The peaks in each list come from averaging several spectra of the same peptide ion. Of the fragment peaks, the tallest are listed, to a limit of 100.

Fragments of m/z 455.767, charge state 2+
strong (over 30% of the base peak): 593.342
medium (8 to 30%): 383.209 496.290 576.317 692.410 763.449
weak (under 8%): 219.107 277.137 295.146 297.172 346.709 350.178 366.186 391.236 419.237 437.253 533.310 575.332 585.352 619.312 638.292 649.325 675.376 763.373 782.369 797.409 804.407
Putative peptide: FAVPLAHR, probability 0.99
PTMs: none
Elemental formula: C43H67N13O9
Monoisotopic mass: 909.5185 Da
Share of listed intensity explained: 88%
Cleavages seen: 5 of 7
What each peak is: 219.107 [b2], 295.146 [y2-17], 297.172 [y5(2+)], 346.709 [y6(2+)], 366.186 [y3-17], 383.209 [y3], 419.237 [PLAH internal], 496.290 [y4], 576.317 [y5-17], 593.342 [y5], 675.376 [y6-17], 692.410 [y6], 763.449 [y7]

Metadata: Species of origin: Zea mays. Fragmentation type: CID.